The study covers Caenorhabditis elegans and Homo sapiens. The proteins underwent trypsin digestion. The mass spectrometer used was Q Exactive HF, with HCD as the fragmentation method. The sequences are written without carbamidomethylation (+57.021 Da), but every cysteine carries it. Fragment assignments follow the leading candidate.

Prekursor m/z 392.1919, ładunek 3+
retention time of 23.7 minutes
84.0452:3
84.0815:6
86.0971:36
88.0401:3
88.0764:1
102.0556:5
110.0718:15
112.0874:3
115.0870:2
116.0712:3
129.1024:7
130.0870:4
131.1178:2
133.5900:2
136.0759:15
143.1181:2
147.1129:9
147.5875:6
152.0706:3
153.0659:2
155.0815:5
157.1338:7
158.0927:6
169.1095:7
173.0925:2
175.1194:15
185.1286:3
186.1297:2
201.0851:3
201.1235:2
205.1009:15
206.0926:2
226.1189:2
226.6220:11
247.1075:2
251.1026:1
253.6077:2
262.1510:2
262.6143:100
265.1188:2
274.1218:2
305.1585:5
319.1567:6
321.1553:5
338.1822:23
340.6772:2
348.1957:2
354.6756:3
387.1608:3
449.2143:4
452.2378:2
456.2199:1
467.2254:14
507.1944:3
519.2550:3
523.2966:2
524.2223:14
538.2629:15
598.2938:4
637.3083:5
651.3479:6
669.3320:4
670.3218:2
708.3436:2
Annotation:
| m/z | ion |
|---|---|
| 84.0452 | immonium E-H2O |
| 86.0971 | immonium L/I |
| 88.0401 | immonium D |
| 102.0556 | immonium E |
| 110.0718 | immonium H |
| 112.0874 | immonium R-NH3 |
| 136.0759 | immonium Y |
| 147.5875 | b(2)²⁺ |
| 157.1338 | int LA-CO |
| 158.0927 | y(1)-NH3 |
| 175.1194 | y(1) |
| 185.1286 | int LA |
| 205.1009 | b(3)²⁺ |
| 253.6077 | b(4)-H2O²⁺ |
| 262.6143 | b(4)²⁺ |
| 319.1567 | b(5)²⁺ |
| 321.1553 | y(2)-NH3 |
| 338.1822 | y(2) |
| 354.6756 | b(6)²⁺ |
| 387.1608 | int RDD |
| 449.2143 | y(3)-H2O |
| 467.2254 | y(3) |
| 507.1944 | b(4)-NH3 |
| 519.2550 | y(8)²⁺ |
| 524.2223 | b(4) |
| 538.2629 | y(4) |
| 637.3083 | b(5) |
| 651.3479 | y(5) |
| 708.3436 | b(6) |
Suggested sequence: HRDDLAEYR
Confidence: 0.99
Formula: C49H75N17O17
Monoisotopic mass: 1173.5527 Da
Precursor mass error: +1.0 ppm
Matched intensity: 76%
Backbone bonds with an ion: 8 of 8
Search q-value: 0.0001
Protein: Intermediate filament protein ifb-1 (ifb-1, Q19289)
Species: Caenorhabditis elegans
Neutral mass: 1173.554 Da